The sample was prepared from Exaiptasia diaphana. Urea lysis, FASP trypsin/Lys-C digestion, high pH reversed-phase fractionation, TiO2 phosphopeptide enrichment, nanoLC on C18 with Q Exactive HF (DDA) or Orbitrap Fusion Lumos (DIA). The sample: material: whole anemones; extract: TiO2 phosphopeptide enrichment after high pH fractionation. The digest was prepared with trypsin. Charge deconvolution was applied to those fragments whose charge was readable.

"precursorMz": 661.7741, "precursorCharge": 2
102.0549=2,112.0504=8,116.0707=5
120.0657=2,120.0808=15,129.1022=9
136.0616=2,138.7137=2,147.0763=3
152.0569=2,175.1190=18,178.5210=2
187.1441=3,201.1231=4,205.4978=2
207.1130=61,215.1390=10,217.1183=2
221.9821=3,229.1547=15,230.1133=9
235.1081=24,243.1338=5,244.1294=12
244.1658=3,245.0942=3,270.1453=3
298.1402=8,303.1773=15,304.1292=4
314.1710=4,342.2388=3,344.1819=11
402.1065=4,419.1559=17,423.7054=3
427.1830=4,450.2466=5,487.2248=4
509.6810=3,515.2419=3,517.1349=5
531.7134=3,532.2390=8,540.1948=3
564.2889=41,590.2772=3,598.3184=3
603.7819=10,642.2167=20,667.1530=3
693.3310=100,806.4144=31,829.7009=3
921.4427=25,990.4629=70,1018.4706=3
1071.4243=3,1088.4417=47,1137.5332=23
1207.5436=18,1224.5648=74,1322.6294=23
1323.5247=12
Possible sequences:
* SFS[Phospho]DIENFQR	99%
Mods: phosphorylation on S3
Formula: C54H80N15O22P
Calculated mass: 1321.5340 Da
Share of listed intensity explained: 63%
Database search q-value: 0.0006
Measured neutral mass: 1321.534 Da
Residues whose order the peaks leave open: S1-F2
Ions assigned:
Imm-E: 102.0549
Imm-F: 120.0808
y1: 175.1190
a2: 207.1130
int(IE-CO): 215.1390
b2: 235.1081
int(IE): 243.1338
y2: 303.1773
b3-H3PO4: 304.1292
b3: 402.1065
b4-H3PO4: 419.1559
y3: 450.2466
b4: 517.1349
b5-H3PO4: 532.2390
y4: 564.2889
y5: 693.3310
y6: 806.4144
y7: 921.4427
y8-H3PO4: 990.4629
y8-NH3: 1071.4243
y8: 1088.4417
y9-H3PO4: 1137.5332